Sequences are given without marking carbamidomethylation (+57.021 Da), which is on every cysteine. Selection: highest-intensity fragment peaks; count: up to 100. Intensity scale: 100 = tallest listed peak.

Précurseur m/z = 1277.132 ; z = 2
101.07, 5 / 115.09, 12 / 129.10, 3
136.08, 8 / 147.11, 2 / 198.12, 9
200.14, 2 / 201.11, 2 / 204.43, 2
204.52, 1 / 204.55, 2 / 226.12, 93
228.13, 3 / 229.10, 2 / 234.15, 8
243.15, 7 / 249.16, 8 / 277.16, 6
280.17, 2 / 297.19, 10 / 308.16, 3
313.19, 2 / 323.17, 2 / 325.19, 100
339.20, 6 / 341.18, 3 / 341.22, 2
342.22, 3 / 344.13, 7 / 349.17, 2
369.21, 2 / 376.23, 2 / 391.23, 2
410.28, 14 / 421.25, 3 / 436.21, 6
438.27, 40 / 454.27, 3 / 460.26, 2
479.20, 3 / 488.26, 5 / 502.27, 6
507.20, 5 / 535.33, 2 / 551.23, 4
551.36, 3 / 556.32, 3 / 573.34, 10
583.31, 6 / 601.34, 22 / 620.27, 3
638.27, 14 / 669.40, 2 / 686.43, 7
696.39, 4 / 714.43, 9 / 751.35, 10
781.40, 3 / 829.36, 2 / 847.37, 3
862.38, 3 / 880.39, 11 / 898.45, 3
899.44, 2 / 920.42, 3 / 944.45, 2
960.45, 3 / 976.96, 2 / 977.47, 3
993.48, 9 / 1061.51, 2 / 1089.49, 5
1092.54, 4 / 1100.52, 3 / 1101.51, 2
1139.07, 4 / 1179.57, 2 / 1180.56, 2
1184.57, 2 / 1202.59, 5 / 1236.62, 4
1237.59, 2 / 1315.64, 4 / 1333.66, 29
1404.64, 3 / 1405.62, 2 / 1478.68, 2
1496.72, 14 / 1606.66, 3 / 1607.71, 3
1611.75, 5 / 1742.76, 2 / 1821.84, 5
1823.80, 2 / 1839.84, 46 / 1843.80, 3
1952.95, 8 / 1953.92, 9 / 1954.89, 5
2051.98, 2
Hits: {"YLPQVLPMDYPGSVIEISDSDSK": "high, 99%"}
PTMs: none | Formula: C114H177N25O39S | Calculated monoisotopic mass: 2552.2356 Da | Cleavages seen: 19 of 22 | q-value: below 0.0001 | Stretches of unproven order: Y1-L2, P3-Q4, P7-M8
Fragment assignments: 147.11 y1, 234.15 y2, 349.17 y3, 436.21 y4, 551.23 y5, 638.27 y6, 751.35 y7, 880.39 y8, 993.48 y9, 1092.54 y10, 1179.57 y11, 1236.62 y12, 1333.66 y13, 1496.72 y14, 1611.75 y15, 1839.84 y17, 920.42 y17++, 1952.95 y18, 976.96 y18++, 2051.98 y19, 1139.07 y21++, 277.16 b2, 502.27 b4, 601.34 b5, 714.43 b6, 129.10 y1-H2O, 862.38 y8-H2O, 1315.64 y13-H2O, 1821.84 y17-H2O, 1202.59 b10-H2O, 249.16 a2, 573.34 a5, 686.43 a6, 325.19 internal PQV, 339.20 internal LPQ, 341.18 internal PGSV, 341.22 internal QVL, 344.13 internal PMD, 438.27 internal LPQV, 454.27 internal PGSVI, 507.20 internal PMDY, 535.33 internal PQVLP, 583.31 internal PGSVIE, 101.07 imm. Q, 136.08 imm. Y, 977.47 y18++ isotope

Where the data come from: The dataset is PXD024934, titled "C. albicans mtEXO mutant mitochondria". Sampled organism(s): Candida albicans. Sample details: material: isolated mitochondria; extract: FASP trypsin digest. Cleavage enzyme: trypsin. The instrument in this experiment was LTQ Orbitrap Elite; ions were fragmented by HCD.